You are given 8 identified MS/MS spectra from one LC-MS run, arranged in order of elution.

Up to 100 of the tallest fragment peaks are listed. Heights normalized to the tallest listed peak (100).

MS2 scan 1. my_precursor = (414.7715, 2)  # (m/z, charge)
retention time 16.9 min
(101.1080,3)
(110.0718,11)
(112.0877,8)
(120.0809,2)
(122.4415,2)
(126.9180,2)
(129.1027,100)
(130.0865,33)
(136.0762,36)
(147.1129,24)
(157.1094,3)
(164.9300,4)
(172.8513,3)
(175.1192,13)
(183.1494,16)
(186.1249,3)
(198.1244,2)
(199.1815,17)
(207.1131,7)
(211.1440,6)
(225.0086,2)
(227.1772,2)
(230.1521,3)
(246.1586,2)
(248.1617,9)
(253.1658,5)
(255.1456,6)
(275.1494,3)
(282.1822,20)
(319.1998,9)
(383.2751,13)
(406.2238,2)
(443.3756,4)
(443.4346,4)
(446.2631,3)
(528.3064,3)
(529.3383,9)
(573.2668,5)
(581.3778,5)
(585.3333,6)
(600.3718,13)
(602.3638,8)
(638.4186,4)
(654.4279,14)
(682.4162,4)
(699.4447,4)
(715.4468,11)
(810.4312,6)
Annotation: 147.1129 is y1+ +K | 248.1617 is y2+ +T | 446.2631 is y4+ +PT | 602.3638 is y5+ +R | 715.4468 is y6+ +I | 227.1772 is b2+ +LI | 383.2751 is b3+ +R | 581.3778 is b5+ +PT | 682.4162 is b6+ +T | 129.1027 is y1-H2O+ | 130.0865 is y1-NH3+ | 230.1521 is y2-H2O+ | 585.3333 is y5-NH3+ | 282.1822 is b5-H2O++ | 199.1815 is a2+ | 654.4279 is a6+ | 101.1080 is imm. K | 112.0877 is imm. R-NH3
Candidate sequences: {"LIRPTTK": "99%"}
Precursor error: +6.7 ppm
Bonds covered: 5 of 6
Observed mass: 827.528 Da

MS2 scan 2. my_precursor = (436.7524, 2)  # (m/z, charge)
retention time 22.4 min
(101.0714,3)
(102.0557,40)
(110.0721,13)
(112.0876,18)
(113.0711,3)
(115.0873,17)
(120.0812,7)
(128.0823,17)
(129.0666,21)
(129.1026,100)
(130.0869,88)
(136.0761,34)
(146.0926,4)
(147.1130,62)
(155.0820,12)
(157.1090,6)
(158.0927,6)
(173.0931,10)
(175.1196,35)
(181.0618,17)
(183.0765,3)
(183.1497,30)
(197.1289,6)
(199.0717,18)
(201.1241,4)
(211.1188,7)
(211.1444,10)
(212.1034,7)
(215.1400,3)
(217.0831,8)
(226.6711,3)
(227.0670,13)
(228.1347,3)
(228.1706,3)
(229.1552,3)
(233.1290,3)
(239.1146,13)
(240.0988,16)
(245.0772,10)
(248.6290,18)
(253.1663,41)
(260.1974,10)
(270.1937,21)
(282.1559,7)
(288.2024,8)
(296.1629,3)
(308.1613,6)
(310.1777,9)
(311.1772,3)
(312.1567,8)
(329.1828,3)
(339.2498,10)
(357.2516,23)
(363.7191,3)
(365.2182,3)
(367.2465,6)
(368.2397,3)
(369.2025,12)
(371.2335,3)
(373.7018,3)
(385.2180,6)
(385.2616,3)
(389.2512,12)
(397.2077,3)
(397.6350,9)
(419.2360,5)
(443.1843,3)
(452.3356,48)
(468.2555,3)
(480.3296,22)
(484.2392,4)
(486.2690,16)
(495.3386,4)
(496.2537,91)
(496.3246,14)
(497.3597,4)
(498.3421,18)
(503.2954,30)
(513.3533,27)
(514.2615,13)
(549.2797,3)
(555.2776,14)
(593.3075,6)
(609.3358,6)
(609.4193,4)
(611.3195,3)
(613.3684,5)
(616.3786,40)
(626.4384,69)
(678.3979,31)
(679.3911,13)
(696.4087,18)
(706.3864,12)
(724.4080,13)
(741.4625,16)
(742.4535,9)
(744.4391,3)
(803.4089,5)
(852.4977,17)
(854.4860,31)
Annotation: 175.1196 is y1+ +R | 288.2024 is y2+ +I | 389.2512 is y3+ +T | 503.2954 is y4+ +N | 616.3786 is y5+ +L | 744.4391 is y6+ +Q | 157.1090 is y1-H2O+ | 158.0927 is y1-NH3+ | 270.1937 is y2-H2O+ | 486.2690 is y4-NH3+ | 363.7191 is y6-H2O++ | 239.1146 is b2-H2O+ | 240.0988 is b2-NH3+ | 101.0714 is a1+ | 112.0876 is imm. R-NH3
Candidate sequences: {"QQLNTIR": "90%"}
Precursor error: +3.1 ppm
Bonds covered: 6 of 6
Observed mass: 871.490 Da
Probably co-isolated: EDIRPLK, charge 2, m/z 435.76; its peaks: 147.1130 is y1+ | 245.0772 is b2+ | 260.1974 is y2+ | 357.2516 is y3+ | 513.3533 is y4+ | 514.2615 is b4+ | 611.3195 is b5+ | 626.4384 is y5+ | 741.4625 is y6+

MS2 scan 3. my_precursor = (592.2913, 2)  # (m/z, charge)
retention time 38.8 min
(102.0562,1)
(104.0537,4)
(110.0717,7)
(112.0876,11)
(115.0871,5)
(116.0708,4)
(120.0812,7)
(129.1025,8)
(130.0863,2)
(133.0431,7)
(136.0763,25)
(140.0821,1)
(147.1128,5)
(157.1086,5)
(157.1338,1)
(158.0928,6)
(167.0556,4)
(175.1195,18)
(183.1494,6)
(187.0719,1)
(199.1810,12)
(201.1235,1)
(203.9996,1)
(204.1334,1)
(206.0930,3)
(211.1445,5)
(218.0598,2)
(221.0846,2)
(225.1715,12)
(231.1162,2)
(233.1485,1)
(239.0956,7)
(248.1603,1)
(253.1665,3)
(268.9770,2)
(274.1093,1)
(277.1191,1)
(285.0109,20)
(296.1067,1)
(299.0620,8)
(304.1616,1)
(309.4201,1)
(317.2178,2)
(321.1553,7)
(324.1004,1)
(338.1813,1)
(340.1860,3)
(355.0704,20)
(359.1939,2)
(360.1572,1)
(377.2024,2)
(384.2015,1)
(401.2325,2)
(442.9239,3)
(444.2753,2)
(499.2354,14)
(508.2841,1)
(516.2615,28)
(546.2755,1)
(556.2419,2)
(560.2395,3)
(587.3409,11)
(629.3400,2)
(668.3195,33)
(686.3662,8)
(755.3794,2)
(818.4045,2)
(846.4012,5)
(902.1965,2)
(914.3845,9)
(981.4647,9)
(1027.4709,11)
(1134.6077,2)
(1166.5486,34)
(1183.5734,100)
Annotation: 175.1195 is y1+ +R | 338.1813 is y2+ +Y | 668.3195 is y5+ +IGC(+57.02) | 914.3845 is y7+ +MD | 1027.4709 is y8+ +L | 401.2325 is b3+ +RLM | 516.2615 is b4+ +D | 629.3400 is b5+ +I | 686.3662 is b6+ +G | 846.4012 is b7+ +C(+57.02) | 157.1086 is y1-H2O+ | 158.0928 is y1-NH3+ | 321.1553 is y2-NH3+ | 253.1665 is b2-NH3+ | 384.2015 is b3-NH3+ | 499.2354 is b4-NH3+ | 818.4045 is a7+ | 1183.5734 is prec+ | 360.1572 is internal-LMD | 104.0537 is imm. M | 112.0876 is imm. R-NH3 | 133.0431 is imm. C(cam) | 136.0763 is imm. Y
Candidate sequences: {"RLMDIGC(+57.02)YR": "99%"}
Precursor error: +3.6 ppm
Bonds covered: 8 of 8
Observed mass: 1182.568 Da

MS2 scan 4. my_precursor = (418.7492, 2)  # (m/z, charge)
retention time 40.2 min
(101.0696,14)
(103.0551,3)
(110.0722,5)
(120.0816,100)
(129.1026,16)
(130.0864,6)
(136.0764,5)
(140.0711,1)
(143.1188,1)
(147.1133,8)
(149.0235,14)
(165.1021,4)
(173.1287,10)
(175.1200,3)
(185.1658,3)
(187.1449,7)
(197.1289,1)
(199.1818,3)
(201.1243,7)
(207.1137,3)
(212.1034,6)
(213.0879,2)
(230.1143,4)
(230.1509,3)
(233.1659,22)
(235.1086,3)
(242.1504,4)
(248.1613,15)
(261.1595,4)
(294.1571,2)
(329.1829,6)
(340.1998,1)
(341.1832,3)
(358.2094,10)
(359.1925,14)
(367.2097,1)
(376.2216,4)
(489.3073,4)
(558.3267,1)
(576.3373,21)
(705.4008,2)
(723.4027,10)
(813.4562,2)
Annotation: 147.1133 is y1+ +K | 248.1613 is y2+ +T | 376.2216 is y3+ +Q | 489.3073 is y4+ +L | 576.3373 is y5+ +S | 723.4027 is y6+ +F | 261.1595 is b2+ +LF | 129.1026 is y1-H2O+ | 130.0864 is y1-NH3+ | 230.1509 is y2-H2O+ | 358.2094 is y3-H2O+ | 359.1925 is y3-NH3+ | 558.3267 is y5-H2O+ | 705.4008 is y6-H2O+ | 233.1659 is a2+ | 173.1287 is internal-SL-CO | 201.1243 is internal-SL | 207.1137 is internal-FS-CO | 212.1034 is internal-QT-H2O | 230.1143 is internal-QT | 235.1086 is internal-FS | 242.1504 is internal-LQ | 329.1829 is internal-SLQ | 120.0816 is imm. F
Candidate sequences: {"LFSLQTK": "99%"}
Precursor error: +4.2 ppm
Bonds covered: 6 of 6
Observed mass: 835.484 Da

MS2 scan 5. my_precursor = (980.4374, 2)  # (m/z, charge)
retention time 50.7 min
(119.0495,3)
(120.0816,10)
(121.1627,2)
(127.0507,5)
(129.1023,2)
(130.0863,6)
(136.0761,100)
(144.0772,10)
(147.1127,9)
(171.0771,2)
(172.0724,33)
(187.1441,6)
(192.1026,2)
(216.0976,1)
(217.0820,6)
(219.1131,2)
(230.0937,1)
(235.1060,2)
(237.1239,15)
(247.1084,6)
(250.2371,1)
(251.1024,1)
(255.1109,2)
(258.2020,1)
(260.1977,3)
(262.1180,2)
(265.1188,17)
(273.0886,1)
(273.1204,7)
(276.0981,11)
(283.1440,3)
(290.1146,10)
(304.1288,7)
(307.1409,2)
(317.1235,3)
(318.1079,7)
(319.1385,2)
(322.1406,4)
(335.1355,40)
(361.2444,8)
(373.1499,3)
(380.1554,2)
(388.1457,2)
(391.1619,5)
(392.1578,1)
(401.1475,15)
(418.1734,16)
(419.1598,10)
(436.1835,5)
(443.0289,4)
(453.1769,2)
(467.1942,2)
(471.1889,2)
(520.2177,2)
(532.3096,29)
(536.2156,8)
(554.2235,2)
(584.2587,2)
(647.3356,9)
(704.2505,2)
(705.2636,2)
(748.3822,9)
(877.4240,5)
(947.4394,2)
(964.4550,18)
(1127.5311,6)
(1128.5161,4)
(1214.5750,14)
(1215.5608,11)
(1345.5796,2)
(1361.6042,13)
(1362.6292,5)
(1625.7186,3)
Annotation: 147.1127 is y1+ +K | 260.1977 is y2+ +I | 361.2444 is y3+ +T | 532.3096 is y5+ +GN | 647.3356 is y6+ +D | 748.3822 is y7+ +T | 877.4240 is y8+ +E | 964.4550 is y9+ +S | 1127.5311 is y10+ +Y | 1361.6042 is y12+ +FS | 1625.7186 is y14+ +TY | 172.0724 is b2+ +NG | 335.1355 is b3+ +Y | 436.1835 is b4+ +T | 129.1023 is y1-H2O+ | 130.0863 is y1-NH3+ | 947.4394 is y9-NH3+ | 317.1235 is b3-H2O+ | 318.1079 is b3-NH3+ | 418.1734 is b4-H2O+ | 419.1598 is b4-NH3+ | 144.0772 is a2+ | 307.1409 is a3+ | 216.0976 is internal-NT | 217.0820 is internal-SE | 235.1060 is internal-FS | 237.1239 is internal-YT-CO | 247.1084 is internal-YT-H2O | 251.1024 is internal-SY | 255.1109 is internal-GNT-H2O | 265.1188 is internal-YT | 273.1204 is internal-GNT | 304.1288 is internal-GYT-H2O | 322.1406 is internal-GYT | 388.1457 is internal-TDGN | 120.0816 is imm. F | 136.0761 is imm. Y
Candidate sequences: {"NGYTYFSYSETDGNTIK": "99%"}
Precursor error: +3.5 ppm
Bonds covered: 13 of 16
Observed mass: 1958.860 Da

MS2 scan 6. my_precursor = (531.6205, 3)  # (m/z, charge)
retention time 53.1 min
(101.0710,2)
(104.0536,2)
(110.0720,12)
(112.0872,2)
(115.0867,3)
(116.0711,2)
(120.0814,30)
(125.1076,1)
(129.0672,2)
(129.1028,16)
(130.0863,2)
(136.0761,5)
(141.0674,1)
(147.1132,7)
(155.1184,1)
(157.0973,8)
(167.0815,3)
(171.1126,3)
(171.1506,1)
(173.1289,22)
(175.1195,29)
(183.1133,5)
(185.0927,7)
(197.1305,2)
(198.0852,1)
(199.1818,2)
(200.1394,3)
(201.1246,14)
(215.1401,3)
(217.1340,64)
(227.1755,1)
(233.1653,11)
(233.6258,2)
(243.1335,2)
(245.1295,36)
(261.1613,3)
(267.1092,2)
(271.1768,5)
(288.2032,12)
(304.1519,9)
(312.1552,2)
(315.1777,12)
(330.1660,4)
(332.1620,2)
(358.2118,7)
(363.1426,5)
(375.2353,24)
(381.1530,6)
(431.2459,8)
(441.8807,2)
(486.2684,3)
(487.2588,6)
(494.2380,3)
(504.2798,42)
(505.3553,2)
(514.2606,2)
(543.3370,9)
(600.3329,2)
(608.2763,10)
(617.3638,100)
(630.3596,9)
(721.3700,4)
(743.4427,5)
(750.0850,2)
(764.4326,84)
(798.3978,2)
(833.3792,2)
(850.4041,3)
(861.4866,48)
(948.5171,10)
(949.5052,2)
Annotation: 175.1195 is y1+ +R | 288.2032 is y2+ +L | 630.3596 is y5+ +VNE | 743.4427 is y6+ +I | 267.1092 is b2+ +HE | 381.1530 is b3+ +N | 494.2380 is b4+ +I | 608.2763 is b5+ +N | 721.3700 is b6+ +L | 850.4041 is b7+ +E | 271.1768 is y2-NH3+ | 514.2606 is y4-NH3+ | 363.1426 is b3-H2O+ | 833.3792 is b7-NH3+ | 110.0720 is imm. H | 112.0872 is imm. R-NH3
Candidate sequences: {"HENINLEIVNELR": "90%"}
Precursor error: +4.9 ppm
Bonds covered: 9 of 12
Observed mass: 1591.840 Da
Probably co-isolated: ISPFIESLR, charge 2, m/z 531.31; its peaks: 201.1246 is b2+ | 375.2353 is y3+ | 504.2798 is y4+ | 617.3638 is y5+ | 764.4326 is y6+ | 861.4866 is y7+ | 948.5171 is y8+

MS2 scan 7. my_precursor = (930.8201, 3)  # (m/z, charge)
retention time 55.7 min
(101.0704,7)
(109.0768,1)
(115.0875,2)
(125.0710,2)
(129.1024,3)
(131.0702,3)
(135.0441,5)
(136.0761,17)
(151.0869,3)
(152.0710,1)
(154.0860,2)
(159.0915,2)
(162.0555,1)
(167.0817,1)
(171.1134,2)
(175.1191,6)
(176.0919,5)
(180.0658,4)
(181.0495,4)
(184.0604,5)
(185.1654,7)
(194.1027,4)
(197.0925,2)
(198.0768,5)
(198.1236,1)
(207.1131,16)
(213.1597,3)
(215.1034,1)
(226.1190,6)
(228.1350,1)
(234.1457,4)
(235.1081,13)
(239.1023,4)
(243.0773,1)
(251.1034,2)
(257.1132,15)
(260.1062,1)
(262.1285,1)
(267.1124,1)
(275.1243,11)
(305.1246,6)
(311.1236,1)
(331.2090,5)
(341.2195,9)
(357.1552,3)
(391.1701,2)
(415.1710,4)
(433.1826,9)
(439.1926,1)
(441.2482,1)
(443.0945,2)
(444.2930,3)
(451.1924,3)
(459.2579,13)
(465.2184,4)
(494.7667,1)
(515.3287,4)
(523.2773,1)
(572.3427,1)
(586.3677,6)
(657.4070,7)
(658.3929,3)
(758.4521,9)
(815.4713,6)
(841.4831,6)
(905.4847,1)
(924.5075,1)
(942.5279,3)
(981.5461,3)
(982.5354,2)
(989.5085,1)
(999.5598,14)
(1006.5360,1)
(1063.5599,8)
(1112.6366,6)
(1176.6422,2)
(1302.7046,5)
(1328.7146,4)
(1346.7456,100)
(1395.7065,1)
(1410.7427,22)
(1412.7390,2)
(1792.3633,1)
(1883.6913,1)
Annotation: 234.1457 is y2+ +SK | 459.2579 is y4+ +PQ | 572.3427 is y5+ +L | 494.7667 is y9++ | 213.1597 is b2+ +LV | 341.2195 is b3+ +Q | 129.1024 is y1-H2O+ | 441.2482 is y4-H2O+ | 185.1654 is a2+ | 101.0704 is imm. Q | 136.0761 is imm. Y
Candidate sequences: {"LVQMVDYQGGNVEQIKDTSLLPQSK": "90%"}
Precursor error: +4.1 ppm
Bonds covered: 6 of 24
Observed mass: 2789.438 Da

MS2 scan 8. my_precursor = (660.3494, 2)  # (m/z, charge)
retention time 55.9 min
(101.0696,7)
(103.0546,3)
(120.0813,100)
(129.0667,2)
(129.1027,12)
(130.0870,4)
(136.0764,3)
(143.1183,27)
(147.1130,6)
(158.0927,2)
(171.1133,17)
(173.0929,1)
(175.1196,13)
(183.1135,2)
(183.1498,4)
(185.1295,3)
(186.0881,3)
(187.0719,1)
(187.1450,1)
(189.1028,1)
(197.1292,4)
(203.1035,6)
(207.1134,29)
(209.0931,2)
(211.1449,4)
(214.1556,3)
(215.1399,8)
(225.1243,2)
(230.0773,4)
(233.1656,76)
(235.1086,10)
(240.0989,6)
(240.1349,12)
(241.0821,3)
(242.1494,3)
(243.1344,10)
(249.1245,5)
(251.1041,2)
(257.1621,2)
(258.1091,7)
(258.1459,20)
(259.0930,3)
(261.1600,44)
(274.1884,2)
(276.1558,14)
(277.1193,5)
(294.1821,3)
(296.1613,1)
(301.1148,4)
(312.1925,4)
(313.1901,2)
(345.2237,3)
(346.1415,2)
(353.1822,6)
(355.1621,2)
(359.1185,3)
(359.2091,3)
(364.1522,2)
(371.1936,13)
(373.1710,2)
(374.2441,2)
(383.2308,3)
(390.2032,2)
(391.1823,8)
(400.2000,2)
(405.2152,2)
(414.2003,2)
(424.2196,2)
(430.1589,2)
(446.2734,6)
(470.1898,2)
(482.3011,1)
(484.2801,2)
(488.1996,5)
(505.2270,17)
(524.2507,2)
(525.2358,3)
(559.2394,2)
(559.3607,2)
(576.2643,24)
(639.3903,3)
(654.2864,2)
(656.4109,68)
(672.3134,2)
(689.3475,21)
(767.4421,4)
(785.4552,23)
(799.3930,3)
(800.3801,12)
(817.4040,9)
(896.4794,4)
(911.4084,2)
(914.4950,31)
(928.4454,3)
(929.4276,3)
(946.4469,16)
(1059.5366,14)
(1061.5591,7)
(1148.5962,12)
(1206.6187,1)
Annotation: 147.1130 is y1+ +K | 276.1558 is y2+ +E | 391.1823 is y3+ +D | 505.2270 is y4+ +N | 576.2643 is y5+ +A | 689.3475 is y6+ +L | 817.4040 is y7+ +Q | 946.4469 is y8+ +E | 1059.5366 is y9+ +L | 261.1600 is b2+ +LF | 374.2441 is b3+ +L | 129.1027 is y1-H2O+ | 130.0870 is y1-NH3+ | 258.1459 is y2-H2O+ | 373.1710 is y3-H2O+ | 488.1996 is y4-NH3+ | 559.2394 is y5-NH3+ | 672.3134 is y6-NH3+ | 799.3930 is y7-H2O+ | 800.3801 is y7-NH3+ | 400.2000 is y7-H2O++ | 928.4454 is y8-H2O+ | 929.4276 is y8-NH3+ | 233.1656 is a2+ | 158.0927 is internal-AN-CO | 185.1295 is internal-LA | 186.0881 is internal-AN | 214.1556 is internal-QL-CO | 215.1399 is internal-LE-CO | 225.1243 is internal-LE-H2O | 230.0773 is internal-ND | 240.0989 is internal-EQ-H2O | 242.1494 is internal-QL | 243.1344 is internal-LE | 258.1091 is internal-EQ | 301.1148 is internal-AND | 313.1901 is internal-QLA | 353.1822 is internal-LEQ-H2O | 359.1185 is internal-NDE | 371.1936 is internal-LEQ | 390.2032 is internal-FLE | 414.2003 is internal-LAND | 430.1589 is internal-ANDE | 484.2801 is internal-LEQL | 101.0696 is imm. Q | 120.0813 is imm. F
Candidate sequences: {"LFLEQLANDEK": "99%"}
Precursor error: +5.6 ppm
Bonds covered: 9 of 10
Observed mass: 1318.684 Da
Probably co-isolated: GLSFEEPLTAVR, charge 2, m/z 659.86; its peaks: 171.1133 is b2+ | 175.1196 is y1+ | 274.1884 is y2+ | 345.2237 is y3+ | 405.2152 is b4+ | 446.2734 is y4+ | 559.3607 is y5+ | 656.4109 is y6+ | 785.4552 is y7+ | 914.4950 is y8+ | 1061.5591 is y9+ | 1148.5962 is y10+

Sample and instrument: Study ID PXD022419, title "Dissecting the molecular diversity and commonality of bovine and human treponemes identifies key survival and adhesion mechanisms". Sample details: material: cell pellet. The sample was digested using trypsin. Instrument for these spectra: Q Exactive.